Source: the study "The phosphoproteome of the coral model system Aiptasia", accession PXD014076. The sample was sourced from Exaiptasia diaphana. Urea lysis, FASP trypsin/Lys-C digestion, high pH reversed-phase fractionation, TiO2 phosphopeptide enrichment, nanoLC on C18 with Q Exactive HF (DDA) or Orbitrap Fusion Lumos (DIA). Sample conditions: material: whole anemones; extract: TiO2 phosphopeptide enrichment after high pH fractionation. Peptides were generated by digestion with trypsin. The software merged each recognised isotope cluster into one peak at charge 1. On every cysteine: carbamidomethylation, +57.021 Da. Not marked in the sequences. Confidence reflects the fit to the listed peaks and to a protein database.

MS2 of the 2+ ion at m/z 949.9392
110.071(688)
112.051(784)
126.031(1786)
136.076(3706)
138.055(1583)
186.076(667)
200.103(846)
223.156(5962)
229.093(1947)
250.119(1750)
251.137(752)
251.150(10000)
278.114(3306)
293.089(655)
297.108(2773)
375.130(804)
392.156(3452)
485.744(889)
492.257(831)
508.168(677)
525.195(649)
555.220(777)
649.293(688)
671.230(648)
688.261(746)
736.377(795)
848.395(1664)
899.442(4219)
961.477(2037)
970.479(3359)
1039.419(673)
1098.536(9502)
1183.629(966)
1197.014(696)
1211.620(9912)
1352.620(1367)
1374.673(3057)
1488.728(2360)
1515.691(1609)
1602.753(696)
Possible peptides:
1. HIPGSPFYAQIYNNYD (99%)
PTMs: none
Molecular formula: C89H119N21O26
Theoretical neutral mass: 1897.8635 Da
Precursor error: +0.2 ppm
Explained intensity: 83%
Source protein: Calponin-homology (CH) domain-containing protein (A0A913WYH0)
Location: 2005-2020
Organism: Exaiptasia diaphana
Neutral mass: 1897.864 Da
Specificity: one end was not made by the enzyme
Residues whose order the peaks leave open: H1-I2, P3-S5, P6-F7, Y15-D16
Annotation:
y2	297.108
y4	525.195
y5	688.261
b2	251.150
b5	492.257
b7	736.377
b8	899.442
b9	970.479
b9(2+)	485.744
b10	1098.536
b11	1211.620
b12	1374.673
b13	1488.728
y4-NH3	508.168
y5-NH3	671.230
a2	223.156
a11	1183.629
int(AQ)	200.103
int(NN)	229.093
int(YN-CO)	250.119
int(YN)	278.114
int(YNN)	392.156
int(YNNY)	555.220
int(PGSPFY)	649.293
H immonium	110.071
Y immonium	136.076